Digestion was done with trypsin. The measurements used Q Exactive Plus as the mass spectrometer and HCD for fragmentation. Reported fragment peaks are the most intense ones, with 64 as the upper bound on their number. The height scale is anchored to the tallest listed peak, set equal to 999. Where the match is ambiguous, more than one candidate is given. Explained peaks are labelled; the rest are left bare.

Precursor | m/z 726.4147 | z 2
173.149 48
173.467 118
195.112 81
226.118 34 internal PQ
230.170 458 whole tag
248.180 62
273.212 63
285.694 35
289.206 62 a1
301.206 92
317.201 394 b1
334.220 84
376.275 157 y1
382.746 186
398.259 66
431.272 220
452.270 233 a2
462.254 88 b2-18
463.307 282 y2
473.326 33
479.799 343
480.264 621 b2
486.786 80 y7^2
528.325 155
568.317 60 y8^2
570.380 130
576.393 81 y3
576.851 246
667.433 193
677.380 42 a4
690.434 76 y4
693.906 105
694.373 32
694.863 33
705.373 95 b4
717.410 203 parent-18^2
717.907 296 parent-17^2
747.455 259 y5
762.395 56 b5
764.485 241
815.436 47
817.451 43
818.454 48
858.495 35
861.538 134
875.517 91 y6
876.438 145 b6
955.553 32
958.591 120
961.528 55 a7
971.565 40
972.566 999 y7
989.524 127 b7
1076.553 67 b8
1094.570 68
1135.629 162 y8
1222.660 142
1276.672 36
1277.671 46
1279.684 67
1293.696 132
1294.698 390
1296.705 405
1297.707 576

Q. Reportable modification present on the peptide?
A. Yes, it carries a TMT 6/10/11-plex tag on the N-terminus and a TMT 6/10/11-plex tag on K9.

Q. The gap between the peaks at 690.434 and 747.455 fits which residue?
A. Taking the difference yields 57.021, in agreement with glycine (G), residue mass 57.021.

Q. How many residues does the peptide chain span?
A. 9 residues long.

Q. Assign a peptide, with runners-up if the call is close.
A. (+229.16)-SYPQGNISK(+229.16), probability 0.99

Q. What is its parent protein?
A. NADH-cytochrome b5 reductase (CTHT_0022690, G0S4G1, Chaetomium thermophilum), residues 138 to 146.

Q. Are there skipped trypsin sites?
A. There are none.

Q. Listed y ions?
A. y1, y2, y3, y4, y5, y6, y7 and y8.